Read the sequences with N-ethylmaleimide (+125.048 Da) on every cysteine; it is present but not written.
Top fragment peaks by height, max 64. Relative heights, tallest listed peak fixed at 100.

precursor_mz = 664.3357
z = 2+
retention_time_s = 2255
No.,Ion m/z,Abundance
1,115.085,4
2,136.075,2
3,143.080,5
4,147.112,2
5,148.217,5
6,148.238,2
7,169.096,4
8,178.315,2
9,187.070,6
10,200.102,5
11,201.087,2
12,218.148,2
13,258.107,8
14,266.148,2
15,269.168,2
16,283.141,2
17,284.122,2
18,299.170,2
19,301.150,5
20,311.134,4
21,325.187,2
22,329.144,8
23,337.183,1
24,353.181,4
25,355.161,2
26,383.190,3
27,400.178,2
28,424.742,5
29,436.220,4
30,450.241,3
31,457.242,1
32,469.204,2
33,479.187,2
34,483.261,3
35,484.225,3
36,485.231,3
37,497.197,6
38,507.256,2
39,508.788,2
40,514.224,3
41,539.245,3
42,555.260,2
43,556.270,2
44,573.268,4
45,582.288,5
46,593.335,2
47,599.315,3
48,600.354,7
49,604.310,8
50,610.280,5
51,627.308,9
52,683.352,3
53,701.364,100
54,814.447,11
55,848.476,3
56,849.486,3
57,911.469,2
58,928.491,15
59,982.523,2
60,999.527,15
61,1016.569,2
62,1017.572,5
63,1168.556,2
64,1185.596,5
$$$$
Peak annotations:
m/z 147.112: y1
m/z 218.148: y2
m/z 436.220: y4
m/z 507.256: y5
m/z 604.310: y6
m/z 701.364: y7
m/z 814.447: y8
m/z 928.491: y9
m/z 999.527: y10
m/z 1185.596: y12
m/z 143.080: b2
m/z 200.102: b3
m/z 329.144: b4
m/z 400.178: b5
m/z 514.224: b6
m/z 627.308: b7
m/z 683.352: y7-H2O
m/z 911.469: y9-NH3
m/z 556.270: y11-NH3^2
m/z 1168.556: y12-NH3
m/z 311.134: b4-H2O
m/z 497.197: b6-NH3
m/z 610.280: b7-NH3
m/z 115.085: a2
m/z 301.150: a4
m/z 599.315: a7
m/z 169.096: internal PA
m/z 187.070: internal GE
m/z 201.087: internal EA
m/z 258.107: internal AGE
m/z 266.148: internal PPA
m/z 299.170: internal ANL
m/z 325.187: internal NLP
m/z 353.181: internal PPAS
m/z 555.260: internal PPASMA
Peptide: AAGEANLPPASMAK - very strong
Mods: none | Chemical formula: C56H94N16O19S | Explained intensity: 76% | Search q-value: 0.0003 | Neutral mass: 1326.657 Da | Order not shown by the fragments: S11-M12

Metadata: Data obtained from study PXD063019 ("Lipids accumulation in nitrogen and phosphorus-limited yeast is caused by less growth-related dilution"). The study covers Yarrowia lipolytica and Rhodotorula toruloides. Experimental condition: strain: IFO0880; material: cells; method: label-free data-dependent acquisition, Orbitrap Fusion Lumos. The peptides result from digestion with trypsin. The technique used to fragment the peptides was HCD.